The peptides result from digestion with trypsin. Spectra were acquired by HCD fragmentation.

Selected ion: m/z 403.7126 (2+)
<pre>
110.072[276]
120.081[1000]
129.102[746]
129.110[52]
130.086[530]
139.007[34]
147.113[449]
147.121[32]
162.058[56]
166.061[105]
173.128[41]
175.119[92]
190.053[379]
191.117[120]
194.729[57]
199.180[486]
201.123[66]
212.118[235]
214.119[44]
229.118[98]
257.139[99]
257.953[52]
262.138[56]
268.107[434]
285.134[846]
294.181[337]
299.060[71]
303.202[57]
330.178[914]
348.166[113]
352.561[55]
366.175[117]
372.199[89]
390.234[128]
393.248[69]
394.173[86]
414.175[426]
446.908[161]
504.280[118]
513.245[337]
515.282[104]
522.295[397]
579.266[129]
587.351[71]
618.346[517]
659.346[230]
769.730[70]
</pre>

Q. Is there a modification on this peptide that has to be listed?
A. No modification to report.

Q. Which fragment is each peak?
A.
- y1, 147.113
- y2, 294.181
- y3, 393.248
- y4, 522.295
- y5, 659.346
- y5^2+, 330.178
- b2, 285.134
- b3, 414.175
- b4, 513.245
- y1-H2O, 129.102
- y1-NH3, 130.086
- y4-H2O, 504.280
- a2, 257.139
- EV-CO internal, 201.123
- EV internal, 229.118
- HEV-H2O internal, 348.166
- HEV internal, 366.175
- imm H, 110.072
- imm F, 120.081

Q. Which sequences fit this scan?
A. FHEVFK
ID confidence: almost certain, 99%

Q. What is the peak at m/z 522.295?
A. m/z: 522.295 | Ion: y4 | Description: the last 4 residues (EVFK), charge 1+

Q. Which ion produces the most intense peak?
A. The peak at m/z 120.081 belongs to imm F, i.e. the immonium ion of phenylalanine.